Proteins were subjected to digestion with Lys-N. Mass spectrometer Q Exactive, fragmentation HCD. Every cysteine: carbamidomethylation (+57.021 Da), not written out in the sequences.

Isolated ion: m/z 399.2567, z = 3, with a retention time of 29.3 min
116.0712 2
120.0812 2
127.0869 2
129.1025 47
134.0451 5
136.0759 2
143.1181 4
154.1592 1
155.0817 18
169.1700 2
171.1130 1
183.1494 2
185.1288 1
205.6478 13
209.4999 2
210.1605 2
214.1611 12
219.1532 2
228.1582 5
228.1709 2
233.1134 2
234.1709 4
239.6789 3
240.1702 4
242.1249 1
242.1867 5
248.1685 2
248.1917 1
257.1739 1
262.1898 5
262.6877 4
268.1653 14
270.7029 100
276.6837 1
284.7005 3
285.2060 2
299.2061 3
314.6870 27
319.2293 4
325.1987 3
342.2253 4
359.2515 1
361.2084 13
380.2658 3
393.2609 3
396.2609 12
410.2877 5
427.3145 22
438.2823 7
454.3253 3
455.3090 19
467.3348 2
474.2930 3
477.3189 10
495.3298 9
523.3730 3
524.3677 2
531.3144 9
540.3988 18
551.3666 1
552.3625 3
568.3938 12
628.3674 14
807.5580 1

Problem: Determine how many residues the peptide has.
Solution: The peptide has 11 residues.

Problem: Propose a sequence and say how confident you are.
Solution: KRGIIPGIKVD
Confidence in the match: 0.99

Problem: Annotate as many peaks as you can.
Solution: y1+ at 134.0451 | y2+ at 233.1134 | y3+ at 361.2084 | y4+ at 474.2930 | y5+ at 531.3144 | y6+ at 628.3674 | y6++ at 314.6870 | b2+ at 285.2060 | b3+ at 342.2253 | b4+ at 455.3090 | b4++ at 228.1582 | b5+ at 568.3938 | b5++ at 284.7005 | b3-NH3+ at 325.1987 | b4-NH3+ at 438.2823 | b4-H2O++ at 219.1532 | b5-NH3+ at 551.3666 | a4+ at 427.3145 | a5+ at 540.3988 | int(IPG) at 268.1653 | int(GIK) at 299.2061 | int(PGIK) at 396.2609 | int(PGIKV) at 495.3298